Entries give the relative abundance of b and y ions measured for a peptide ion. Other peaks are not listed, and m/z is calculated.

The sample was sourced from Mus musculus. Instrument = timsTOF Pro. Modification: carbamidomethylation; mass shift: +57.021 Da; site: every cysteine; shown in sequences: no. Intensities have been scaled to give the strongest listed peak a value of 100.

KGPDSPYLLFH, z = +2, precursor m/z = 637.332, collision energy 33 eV
303.15, 51 (y_2); 398.20, 81 (b_4)
416.23, 96 (y_3); 529.31, 32 (y_4)
582.29, 41 (b_6); 692.38, 49 (y_5)
745.35, 44 (b_7); 789.43, 10 (y_6)
858.44, 54 (b_8); 876.46, 16 (y_7)
971.52, 100 (b_9); 991.49, 43 (y_8)
1088.54, 34 (y_9)

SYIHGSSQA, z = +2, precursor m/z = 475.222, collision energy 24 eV
364.19, 22 (b_3); 449.20, 100 (y_5)
501.25, 39 (b_4); 558.27, 49 (b_5)
586.26, 56 (y_6); 645.30, 92 (b_6)
699.34, 40 (y_7); 732.33, 17 (b_7)
860.39, 20 (b_8)

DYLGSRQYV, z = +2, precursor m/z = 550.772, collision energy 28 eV
392.18, 32 (b_3); 449.20, 25 (b_4)
565.31, 34 (y_4); 652.34, 41 (y_5)
692.34, 16 (b_6); 709.36, 100 (y_6)
820.39, 29 (b_7); 822.45, 73 (y_7)
983.46, 7 (b_8); 985.51, 16 (y_8)

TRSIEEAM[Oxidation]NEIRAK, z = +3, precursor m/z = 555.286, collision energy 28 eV
345.19, 80 (b_3); 365.71, 61 (y_6++)
374.25, 61 (y_3); 394.20, 61 (b_7++)
439.23, 55 (y_7++); 458.27, 60 (b_4)
467.72, 76 (b_8++); 474.75, 40 (y_8++)
487.34, 42 (y_4); 524.74, 39 (b_9++)
539.27, 34 (y_9++); 587.31, 85 (b_5)
589.26, 58 (b_10++); 603.79, 55 (y_10++)
616.38, 84 (y_5); 703.85, 46 (y_12++)
716.36, 91 (b_6); 723.85, 43 (b_12++)
730.42, 100 (y_6); 759.37, 42 (b_13++)
787.39, 100 (b_7); 877.46, 36 (y_7)
934.43, 26 (b_8); 948.49, 35 (y_8)
1077.54, 7 (y_9)

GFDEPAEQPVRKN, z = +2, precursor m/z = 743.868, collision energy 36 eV
320.12, 26 (b_3); 417.26, 32 (y_3)
449.17, 41 (b_4); 516.33, 24 (y_4)
546.22, 18 (b_5); 613.38, 100 (y_5)
617.26, 44 (b_6); 741.44, 35 (y_6)
746.30, 31 (b_7); 870.48, 13 (y_7)
874.36, 34 (b_8); 941.52, 71 (y_8)
1038.57, 40 (y_9); 1070.48, 13 (b_10)

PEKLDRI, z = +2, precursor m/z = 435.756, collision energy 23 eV
355.20, 12 (b_3); 403.23, 18 (y_3)
468.28, 14 (b_4); 516.31, 74 (y_4)
583.31, 19 (b_5); 644.41, 100 (y_5)
773.45, 76 (y_6)

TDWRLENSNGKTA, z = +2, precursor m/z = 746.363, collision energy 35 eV
376.22, 74 (y_4); 559.26, 67 (b_4)
577.29, 74 (y_6); 672.35, 40 (b_5)
691.34, 79 (y_7); 801.39, 94 (b_6)
915.43, 11 (b_7); 1002.46, 100 (b_8)
1089.56, 56 (y_10)

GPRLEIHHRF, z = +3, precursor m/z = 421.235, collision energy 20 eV
298.66, 43 (y_4++); 322.19, 19 (y_2)
355.20, 25 (y_5++); 402.23, 31 (b_7++)
424.27, 18 (b_4); 459.25, 96 (y_3)
470.76, 16 (b_8++); 476.26, 16 (y_7++)
548.81, 11 (b_9++); 553.31, 100 (b_5)
554.31, 34 (y_8++); 596.31, 44 (y_4)
602.84, 20 (y_9++); 666.39, 66 (b_6)
709.39, 7 (y_5); 803.45, 24 (b_7)
838.43, 13 (y_6)